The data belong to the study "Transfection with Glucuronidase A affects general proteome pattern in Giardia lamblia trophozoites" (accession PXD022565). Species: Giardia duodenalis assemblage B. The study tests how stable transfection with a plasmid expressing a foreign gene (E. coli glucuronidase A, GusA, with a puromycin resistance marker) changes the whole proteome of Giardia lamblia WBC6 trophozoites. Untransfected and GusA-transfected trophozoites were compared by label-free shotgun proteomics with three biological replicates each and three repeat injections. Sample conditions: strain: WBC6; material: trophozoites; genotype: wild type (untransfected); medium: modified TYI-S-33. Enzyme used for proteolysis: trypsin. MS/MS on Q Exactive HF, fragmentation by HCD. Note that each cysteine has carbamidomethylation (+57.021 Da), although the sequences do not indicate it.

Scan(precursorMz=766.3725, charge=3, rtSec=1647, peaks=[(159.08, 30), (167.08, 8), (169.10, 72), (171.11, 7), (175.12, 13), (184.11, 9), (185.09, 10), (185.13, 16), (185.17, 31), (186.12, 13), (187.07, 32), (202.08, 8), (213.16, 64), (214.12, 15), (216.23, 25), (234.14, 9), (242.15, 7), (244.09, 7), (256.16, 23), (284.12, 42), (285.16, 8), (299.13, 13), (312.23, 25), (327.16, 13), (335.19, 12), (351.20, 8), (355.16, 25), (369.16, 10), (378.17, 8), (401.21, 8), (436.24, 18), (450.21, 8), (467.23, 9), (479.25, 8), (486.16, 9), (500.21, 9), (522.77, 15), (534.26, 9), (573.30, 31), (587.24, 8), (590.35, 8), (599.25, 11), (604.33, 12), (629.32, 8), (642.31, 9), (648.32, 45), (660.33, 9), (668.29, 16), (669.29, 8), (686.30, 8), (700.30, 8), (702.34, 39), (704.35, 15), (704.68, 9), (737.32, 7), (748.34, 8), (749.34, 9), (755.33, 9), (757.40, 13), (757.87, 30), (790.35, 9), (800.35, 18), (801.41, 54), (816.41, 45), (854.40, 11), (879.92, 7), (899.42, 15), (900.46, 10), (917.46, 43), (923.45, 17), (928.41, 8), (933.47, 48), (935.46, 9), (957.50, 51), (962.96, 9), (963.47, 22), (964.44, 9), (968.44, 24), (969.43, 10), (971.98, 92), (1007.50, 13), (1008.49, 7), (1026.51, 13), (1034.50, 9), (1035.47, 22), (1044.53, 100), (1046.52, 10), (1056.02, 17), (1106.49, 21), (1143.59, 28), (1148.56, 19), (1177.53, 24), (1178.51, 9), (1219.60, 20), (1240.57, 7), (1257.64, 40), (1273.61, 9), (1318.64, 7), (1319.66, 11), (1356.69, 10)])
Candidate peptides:
1) GEPAPSNSNSVNVSGVVEHTTSK (0.99)
PTMs: none
Error: +1.1 ppm
Backbone bonds with an ion: 14 of 22
Ion assignments: 159.08 (a2+); 187.07 (b2+); 234.14 (y2+); 256.16 (int. GVV); 284.12 (b3+); 299.13 (int. PSN); 327.16 (a4+); 335.19 (y3+); 355.16 (b4+); 401.21 (y7++); 436.24 (y4+); 479.25 (y9++); 500.21 (int. PSNSN); 522.77 (y10++); 573.30 (y5+); 587.24 (int. PSNSNS); 629.32 (y12++); 702.34 (y6+); 704.35 (y21+++); 801.41 (y7+); 923.45 (y18++); 957.50 (y9+); 962.96 (y19-H2O++); 963.47 (y19-NH3++); 971.98 (y19++); 1007.50 (y20++); 1026.51 (y10-H2O+); 1044.53 (y10+); 1056.02 (y21++); 1143.59 (y11+); 1257.64 (y12+)